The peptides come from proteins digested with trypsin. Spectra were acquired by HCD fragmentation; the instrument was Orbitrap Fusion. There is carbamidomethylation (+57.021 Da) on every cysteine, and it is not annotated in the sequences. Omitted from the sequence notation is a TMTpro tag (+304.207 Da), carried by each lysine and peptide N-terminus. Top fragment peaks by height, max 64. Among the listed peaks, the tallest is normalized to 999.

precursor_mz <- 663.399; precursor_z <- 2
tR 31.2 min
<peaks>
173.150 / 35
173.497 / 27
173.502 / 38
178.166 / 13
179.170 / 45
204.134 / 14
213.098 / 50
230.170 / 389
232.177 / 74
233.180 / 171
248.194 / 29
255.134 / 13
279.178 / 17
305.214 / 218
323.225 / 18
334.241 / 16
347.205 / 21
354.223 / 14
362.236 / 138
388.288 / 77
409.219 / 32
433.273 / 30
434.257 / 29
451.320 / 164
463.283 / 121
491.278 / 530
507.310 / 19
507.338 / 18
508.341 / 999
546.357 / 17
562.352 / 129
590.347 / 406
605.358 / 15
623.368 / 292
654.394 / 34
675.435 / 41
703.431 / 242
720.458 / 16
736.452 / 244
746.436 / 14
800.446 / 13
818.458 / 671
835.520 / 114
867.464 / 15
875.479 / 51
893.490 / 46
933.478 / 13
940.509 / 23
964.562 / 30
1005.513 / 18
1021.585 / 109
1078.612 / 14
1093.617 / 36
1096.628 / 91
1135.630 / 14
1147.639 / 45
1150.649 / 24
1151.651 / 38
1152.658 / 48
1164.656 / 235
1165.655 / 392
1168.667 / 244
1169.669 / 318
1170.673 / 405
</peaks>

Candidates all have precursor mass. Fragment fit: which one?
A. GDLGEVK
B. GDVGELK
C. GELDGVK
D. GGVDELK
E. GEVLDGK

GEVLDGK, listed as E.

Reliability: 99%
Peak identities: 508.341 = y2, 818.458 = b5, 491.278 = b2, 590.347 = b3, 623.368 = y3, 736.452 = y4, 703.431 = b4, 305.214 = intact tag, 451.320 = y1, 362.236 = b1, 562.352 = a3, 463.283 = a2, 835.520 = y5, 875.479 = b6, 675.435 = a4, 654.394 = precursor-H2O²⁺, 964.562 = y6, 334.241 = a1, 605.358 = y3-H2O, 800.446 = b5-H2O